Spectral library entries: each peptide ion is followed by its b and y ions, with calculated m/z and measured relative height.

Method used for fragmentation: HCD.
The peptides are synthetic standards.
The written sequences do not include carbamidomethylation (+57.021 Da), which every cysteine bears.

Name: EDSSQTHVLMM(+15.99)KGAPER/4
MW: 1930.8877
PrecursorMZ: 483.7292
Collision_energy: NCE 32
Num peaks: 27
175.119 19 y(1)
201.111 2 y(3)++
245.077 7 b(2)
304.162 1 y(2)
329.188 8 y(6)++
383.204 2 y(10)+++
401.214 33 y(3)
402.705 10 y(7)++
428.890 9 y(11)+++
462.572 21 y(12)+++
468.225 12 y(8)++
472.251 21 y(4)
505.259 6 y(13)+++
524.768 17 y(9)++
529.273 100 y(5)
534.269 30 y(14)+++
563.280 24 y(15)+++
574.302 22 y(10)++
601.622 8 y(16)+++
642.831 23 y(11)++
657.368 27 y(6)
693.355 19 y(12)++
757.384 3 y(13)++
800.900 2 y(14)++
804.403 7 y(7)
935.444 2 y(8)
1048.528 5 y(9)

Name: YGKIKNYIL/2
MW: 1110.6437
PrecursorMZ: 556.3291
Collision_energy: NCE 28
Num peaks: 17
132.102 11 y(1)
221.092 5 b(2)
245.186 11 y(2)
349.187 7 b(3)
434.240 33 b(7)++
446.287 9 y(7)++
462.271 13 b(4)
474.797 10 y(8)++
490.782 100 b(8)++
590.366 4 b(5)
650.387 9 y(5)
704.409 8 b(6)
763.471 10 y(6)
867.472 33 b(7)
891.566 2 y(7)
948.588 5 y(8)
980.556 14 b(8)

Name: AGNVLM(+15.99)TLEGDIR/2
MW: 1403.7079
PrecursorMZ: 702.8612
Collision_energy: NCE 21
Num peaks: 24
129.066 2 b(2)
175.119 17 y(1)
243.109 37 b(3)
288.203 56 y(2)
342.177 64 b(4)
403.230 7 y(3)
455.261 40 b(5)
460.251 45 y(4)
532.276 9 y(9)++
581.810 9 y(10)++
589.294 47 y(5)
602.297 26 b(6)
638.832 20 y(11)++
667.343 8 y(12)++
803.426 60 y(7)
816.428 13 b(8)
945.471 18 b(9)
950.461 92 y(8)
1002.492 3 b(10)
1063.545 100 y(9)
1117.519 22 b(11)
1162.614 17 y(10)
1230.604 5 b(12)
1276.657 5 y(11)

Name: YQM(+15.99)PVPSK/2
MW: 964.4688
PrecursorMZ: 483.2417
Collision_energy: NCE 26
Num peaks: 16
147.113 8 y(1)
234.145 7 y(2)
264.163 1 y(5)++
292.129 78 b(2)
331.198 100 y(3)
337.681 4 y(6)++
401.710 16 y(7)++
430.266 4 y(4)
439.165 29 b(3)
527.319 70 y(5)
536.217 1 b(4)
635.286 16 b(5)
674.354 91 y(6)
732.339 1 b(6)
802.413 8 y(7)
819.371 2 b(7)

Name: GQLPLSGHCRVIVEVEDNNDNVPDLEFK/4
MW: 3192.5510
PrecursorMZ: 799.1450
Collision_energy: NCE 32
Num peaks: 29
147.113 15 y(1)
186.087 50 b(2)
294.181 16 y(2)
299.171 15 b(3)
326.171 8 y(5)++
374.697 20 y(6)++
423.224 7 y(3)
536.308 12 y(4)
603.314 5 b(11)++
651.335 10 y(5)
653.362 3 b(7)
659.856 7 b(12)++
709.390 7 b(13)++
748.388 100 y(6)
773.912 16 b(14)++
823.446 10 b(15)++
847.456 11 y(7)
887.967 6 b(16)++
924.452 4 b(25)+++
945.481 10 b(17)++
950.451 3 b(9)
961.499 10 y(8)
967.466 3 b(26)+++
1002.502 6 b(18)++
1003.498 6 y(26)+++
1076.526 8 y(9)
1106.552 5 b(10)
1117.037 5 b(20)++
1174.058 6 b(21)++

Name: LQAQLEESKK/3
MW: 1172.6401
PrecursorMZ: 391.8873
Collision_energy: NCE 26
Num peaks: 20
147.113 14 y(1)
181.624 2 y(3)++
242.150 49 b(2)
246.145 2 y(4)++
275.208 7 y(2)
310.666 1 y(5)++
313.187 20 b(3)
362.240 26 y(3)
367.208 8 y(6)++
431.237 12 y(7)++
441.246 28 b(4)
466.756 100 y(8)++
491.282 53 y(4)
530.785 30 y(9)++
554.330 10 b(5)
620.325 59 y(5)
683.372 1 b(6)
733.409 75 y(6)
861.468 9 y(7)
932.505 3 y(8)

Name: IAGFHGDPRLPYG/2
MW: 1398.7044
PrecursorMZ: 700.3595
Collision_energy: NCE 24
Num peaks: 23
185.128 1 b(2)
242.150 4 b(3)
336.155 5 y(3)
389.218 2 b(4)
449.239 1 y(4)
476.243 1 b(9)++
506.254 16 y(9)++
526.277 15 b(5)
532.785 2 b(10)++
579.788 3 y(10)++
581.312 2 b(11)++
583.299 2 b(6)
608.299 14 y(11)++
643.817 10 y(12)++
662.844 4 b(12)++
698.326 74 b(7)
702.393 100 y(6)
817.420 1 y(7)
874.442 7 y(8)
951.480 1 b(9)
1011.501 6 y(9)
1064.564 2 b(10)
1215.591 1 y(11)

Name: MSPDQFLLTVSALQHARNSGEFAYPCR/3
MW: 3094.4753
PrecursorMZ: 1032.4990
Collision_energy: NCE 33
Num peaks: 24
175.119 29 y(1)
219.080 8 b(2)
432.202 17 y(3)
559.218 6 b(5)
595.266 9 y(4)
666.303 6 y(5)
782.857 5 y(13)++
813.371 12 y(6)
846.887 8 y(14)++
903.429 9 y(15)++
938.947 15 y(16)++
982.463 46 y(17)++
999.435 5 y(8)
1005.515 4 b(18)++
1031.997 41 y(18)++
1033.502 81 b(9)
1082.521 100 y(19)++
1086.467 6 y(9)
1139.063 87 y(20)++
1195.605 67 y(21)++
1269.140 47 y(22)++
1333.169 11 y(23)++
1390.682 9 y(24)++
1439.209 7 y(25)++

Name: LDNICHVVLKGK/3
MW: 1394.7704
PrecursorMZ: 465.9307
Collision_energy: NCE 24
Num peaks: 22
147.113 1 y(1)
204.134 6 y(2)
229.118 17 b(2)
322.229 1 y(6)++
332.229 3 y(3)
343.161 5 b(3)
377.171 1 b(6)++
390.758 2 y(7)++
426.705 1 b(7)++
445.313 4 y(4)
470.773 18 y(8)++
527.315 11 y(9)++
532.781 2 b(9)++
544.382 7 y(5)
584.337 66 y(10)++
625.340 1 b(11)++
641.850 100 y(11)++
643.450 4 y(6)
753.335 2 b(6)
780.509 4 y(7)
940.540 4 y(8)
951.472 2 b(8)